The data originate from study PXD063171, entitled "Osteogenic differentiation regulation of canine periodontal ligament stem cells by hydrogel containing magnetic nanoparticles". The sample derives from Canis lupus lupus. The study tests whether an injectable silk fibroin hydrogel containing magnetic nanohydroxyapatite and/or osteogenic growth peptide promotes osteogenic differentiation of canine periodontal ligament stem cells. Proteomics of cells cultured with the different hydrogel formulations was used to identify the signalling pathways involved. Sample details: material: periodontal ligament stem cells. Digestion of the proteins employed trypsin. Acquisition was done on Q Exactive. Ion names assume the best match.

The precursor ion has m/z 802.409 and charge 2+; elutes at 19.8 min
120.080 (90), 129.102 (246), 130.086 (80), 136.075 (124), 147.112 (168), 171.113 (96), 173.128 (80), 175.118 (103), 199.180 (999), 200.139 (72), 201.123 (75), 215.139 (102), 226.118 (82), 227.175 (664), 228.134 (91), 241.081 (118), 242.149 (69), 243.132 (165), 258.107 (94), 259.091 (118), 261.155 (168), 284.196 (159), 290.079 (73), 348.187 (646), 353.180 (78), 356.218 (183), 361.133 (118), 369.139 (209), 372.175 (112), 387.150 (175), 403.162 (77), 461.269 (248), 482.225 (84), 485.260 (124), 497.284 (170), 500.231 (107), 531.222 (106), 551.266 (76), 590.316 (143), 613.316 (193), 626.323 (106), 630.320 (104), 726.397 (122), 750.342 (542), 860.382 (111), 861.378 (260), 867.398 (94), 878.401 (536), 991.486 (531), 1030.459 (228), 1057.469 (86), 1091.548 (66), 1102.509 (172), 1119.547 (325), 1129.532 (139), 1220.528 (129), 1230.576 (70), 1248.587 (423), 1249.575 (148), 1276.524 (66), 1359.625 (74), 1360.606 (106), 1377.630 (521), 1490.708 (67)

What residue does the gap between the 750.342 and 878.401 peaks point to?
Observed 128.059, residue mass 128.059, matched to glutamine (Q).

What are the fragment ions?
129.102: y(1)-H2O; 130.086: y(1)-NH3; 147.112: y(1); 173.128: int(IS-CO); 199.180: a(2); 201.123: int(IS); 215.139: int(LE-CO); 227.175: b(2); 241.081: int(EE-H2O); 242.149: int(QL); 243.132: int(LE); 258.107: int(EQ); 259.091: int(EE); 261.155: y(2); 290.079: int(C(cam)E); 348.187: y(3); 356.218: b(3); 369.139: int(EEQ-H2O); 372.175: int(LEE); 387.150: int(EEQ); 403.162: int(C(cam)EI); 461.269: y(4); 485.260: b(4); 500.231: int(LEEQ); 531.222: int(LQC(cam)E); 551.266: y(9)-H2O++; 590.316: y(5); 613.316: b(5); 726.397: b(6); 750.342: y(6); 860.382: y(7)-H2O; 861.378: y(7)-NH3; 878.401: y(7); 991.486: y(8); 1102.509: y(9)-NH3; 1119.547: y(9); 1230.576: y(10)-H2O; 1248.587: y(10); 1359.625: y(11)-H2O; 1360.606: y(11)-NH3; 1377.630: y(11); 1490.708: y(12)

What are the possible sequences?
LLEEQLQC(cam)EISNK - highly likely, 90%

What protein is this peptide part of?
Kinectin 1 (KTN1, A0A8P0P9Z4), residues 823 to 835; the same sequence is also encoded elsewhere (other genes: 10).

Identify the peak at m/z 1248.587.
For m/z 1248.587, the assignment is y(10): the last 10 residues (EQLQCEISNK), charge 1+.

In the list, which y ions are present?
y1, y2, y3, y4, y5, y6, y7, y8, y9, y10, y11 and y12.